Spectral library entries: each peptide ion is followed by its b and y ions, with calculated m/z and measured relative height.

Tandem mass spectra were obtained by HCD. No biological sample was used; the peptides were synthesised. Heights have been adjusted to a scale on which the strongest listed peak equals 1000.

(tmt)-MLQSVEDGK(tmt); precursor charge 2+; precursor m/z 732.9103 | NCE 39
(361.21, 820) "b1"
(376.28, 170) "y1"
(433.30, 1000) "y2"
(474.29, 420) "b2"
(548.32, 190) "y3"
(602.35, 310) "b3"
(677.37, 180) "y4"
(689.39, 230) "b4"
(776.44, 90) "y5"
(788.45, 100) "b5"
(863.47, 150) "y6"
(917.50, 70) "b6"
(991.53, 50) "y7"
(1032.52, 130) "b7"
(1089.54, 20) "b8"
(1104.61, 60) "y8"

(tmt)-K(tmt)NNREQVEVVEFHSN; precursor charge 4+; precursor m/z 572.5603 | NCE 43
(133.06, 140) "y1"
(220.09, 80) "y2"
(294.22, 90) "b1²⁺"
(324.54, 10) "b4³⁺"
(351.24, 20) "b2²⁺"
(357.15, 60) "y3"
(367.56, 30) "b5³⁺"
(408.26, 20) "b3²⁺"
(410.24, 60) "b6³⁺"
(443.27, 70) "b7³⁺"
(486.28, 800) "b8³⁺"
(504.22, 10) "y4"
(519.30, 360) "b9³⁺"
(550.83, 60) "b5²⁺"
(552.33, 150) "b10³⁺"
(587.43, 40) "b1"
(595.34, 110) "b11³⁺"
(614.86, 80) "b6²⁺"
(664.40, 70) "b7²⁺"
(728.92, 1000) "b8²⁺"
(778.45, 450) "b9²⁺"
(827.99, 180) "b10²⁺"
(892.51, 160) "b11²⁺"

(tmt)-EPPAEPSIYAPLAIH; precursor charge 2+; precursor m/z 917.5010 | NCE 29
(156.08, 1000) "y1"
(269.16, 360) "y2"
(340.20, 180) "y3"
(359.21, 600) "b1"
(453.28, 10) "y4"
(456.27, 50) "b2"
(550.33, 470) "y5"
(621.37, 90) "y6"
(624.36, 50) "b4"
(738.40, 300) "y14²⁺"
(753.40, 340) "b5"
(784.44, 60) "y7"
(937.48, 60) "b7"
(1050.57, 130) "b8"
(1081.60, 80) "y10"
(1213.63, 160) "b9"
(1281.68, 10) "y12"
(1284.67, 450) "b10"
(1378.74, 10) "y13"
(1475.79, 130) "y14"
(1494.80, 40) "b12"
(1565.84, 100) "b13"
(1678.93, 100) "b14"

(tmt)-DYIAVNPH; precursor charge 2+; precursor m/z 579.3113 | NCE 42
(156.08, 850) "y1"
(253.13, 440) "y2"
(345.20, 380) "b1"
(508.26, 640) "b2"
(621.34, 740) "b3"
(692.38, 1000) "b4"
(791.45, 210) "b5"
(905.49, 100) "b6"

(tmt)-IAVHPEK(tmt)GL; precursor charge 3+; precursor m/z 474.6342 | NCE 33
(325.71, 160) "b4²⁺"
(343.25, 60) "b1"
(386.74, 1000) "y5²⁺"
(414.29, 280) "b2"
(438.76, 60) "b6²⁺"
(455.27, 50) "y6²⁺"
(513.36, 960) "b3"
(540.32, 20) "y8²⁺"
(546.38, 300) "y3"
(650.42, 390) "b4"
(675.42, 200) "y4"
(772.48, 430) "y5"

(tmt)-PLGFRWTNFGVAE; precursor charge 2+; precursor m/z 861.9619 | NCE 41
(148.06, 370) "y1"
(219.10, 460) "y2"
(440.31, 340) "b2"
(497.33, 280) "b3"
(544.32, 40) "b7²⁺"
(601.34, 310) "b8²⁺"
(644.40, 300) "b4"
(674.87, 200) "b9²⁺"
(703.38, 1000) "b10²⁺"
(752.92, 150) "b11²⁺"
(800.50, 100) "b5"
(1201.67, 50) "b8"
(1283.62, 100) "y11"
(1405.76, 70) "b10"

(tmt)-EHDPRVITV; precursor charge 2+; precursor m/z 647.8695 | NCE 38
(219.13, 20) "y2"
(359.21, 90) "b1"
(432.73, 10) "b5²⁺"
(496.27, 60) "b2"
(611.30, 940) "b3"
(684.44, 1000) "y6"

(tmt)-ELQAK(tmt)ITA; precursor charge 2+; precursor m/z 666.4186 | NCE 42
(191.10, 30) "y2"
(359.21, 1000) "b1"
(472.30, 450) "b2"
(514.83, 760) "b5²⁺"
(571.37, 290) "b6²⁺"
(600.36, 740) "b3"
(621.89, 100) "b7²⁺"
(661.44, 260) "y4"
(671.39, 440) "b4"
(732.48, 260) "y5"
(860.54, 130) "y6"
(973.62, 170) "y7"

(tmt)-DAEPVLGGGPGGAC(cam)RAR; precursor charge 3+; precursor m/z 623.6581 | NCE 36
(175.12, 500) "y1"
(246.16, 58) "y2"
(345.20, 154) "b1"
(416.23, 115) "b2"
(422.71, 212) "y8²⁺"
(451.22, 154) "y9²⁺"
(479.74, 96) "y10²⁺"
(508.25, 115) "y11²⁺"
(545.28, 1000) "b3"
(564.79, 77) "y12²⁺"
(642.33, 135) "b4"
(662.85, 519) "y14²⁺"
(690.35, 38) "y6"
(741.40, 673) "b5"
(747.37, 38) "y7"
(762.89, 365) "y16²⁺"
(844.42, 58) "y8"
(847.93, 154) "b16²⁺"
(854.48, 135) "b6"
(911.50, 77) "b7"
(958.46, 38) "y10"
(968.53, 96) "b8"
(1015.49, 135) "y11"
(1025.55, 135) "b9"
(1307.68, 58) "b13"

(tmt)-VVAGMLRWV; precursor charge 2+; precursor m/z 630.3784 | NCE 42
(118.09, 20) "y1"
(304.17, 170) "y2"
(329.24, 960) "b1"
(428.31, 450) "b2"
(460.27, 110) "y3"
(478.80, 470) "b7²⁺"
(499.34, 310) "b3"
(556.37, 1000) "b4"
(573.35, 60) "y4"
(687.41, 820) "b5"
(704.39, 40) "y5"
(761.41, 160) "y6"
(800.49, 360) "b6"
(832.45, 440) "y7"
(931.52, 580) "y8"